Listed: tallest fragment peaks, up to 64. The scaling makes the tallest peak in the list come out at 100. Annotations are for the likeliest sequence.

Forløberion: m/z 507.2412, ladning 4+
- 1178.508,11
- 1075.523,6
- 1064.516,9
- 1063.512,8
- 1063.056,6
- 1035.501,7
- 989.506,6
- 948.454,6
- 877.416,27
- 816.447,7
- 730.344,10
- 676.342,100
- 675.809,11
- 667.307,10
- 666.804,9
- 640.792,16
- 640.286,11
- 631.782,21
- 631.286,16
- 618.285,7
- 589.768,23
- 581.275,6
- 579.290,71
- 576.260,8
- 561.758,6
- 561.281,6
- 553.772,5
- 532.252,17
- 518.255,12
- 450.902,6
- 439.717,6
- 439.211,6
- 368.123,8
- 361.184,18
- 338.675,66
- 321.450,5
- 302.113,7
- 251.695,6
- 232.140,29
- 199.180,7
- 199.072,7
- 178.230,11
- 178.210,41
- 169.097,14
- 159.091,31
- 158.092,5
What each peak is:
m/z 232.140: y2 +GR
m/z 361.184: y3 +E
m/z 579.290: y5 +AF
m/z 676.342: y6 +P
m/z 338.675: y6^2
m/z 730.344: b5
m/z 877.416: b6 +F
m/z 439.211: b6^2
m/z 1063.512: b7 +W
m/z 532.252: b7^2
m/z 1178.508: b8 +D
m/z 589.768: b8^2
m/z 640.286: b9^2 +T
m/z 675.809: b10^2 +A
m/z 158.092: y1-17
m/z 561.281: y5-18
m/z 631.286: b9-18^2
m/z 631.782: b9-17^2
m/z 666.804: b10-18^2
m/z 1035.501: a7
m/z 169.097: AP internal
m/z 302.113: WD internal
m/z 159.091: immonium W
m/z 439.717: b6^2 iso1
m/z 640.792: b9^2 iso1
m/z 667.307: b10-18^2 iso1
m/z 1064.516: b7 iso1
Candidates, best first:
1. SK(+114.04)RDEFWDTAPAFEGR (prob. 0.99)
Chemical formula: C89H128N26O29
Monoisotopic mass: 2024.9341 Da
Mass error: +0.8 ppm
Bond coverage: 9 of 15
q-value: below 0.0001
Measured neutral mass: 2024.936 Da

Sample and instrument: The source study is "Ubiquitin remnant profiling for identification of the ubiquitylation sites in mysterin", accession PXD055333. organism=Homo sapiens. Conditions of this sample: strain: HEK293T; material: cells; genotype: mysterin RING finger and ATPase mutant (H4014N/K2426A/K2775A) overexpression; extract: K-ε-GG ubiquitin remnant peptide enrichment. Protease: trypsin. MS/MS on Orbitrap Fusion Lumos, fragmentation by HCD.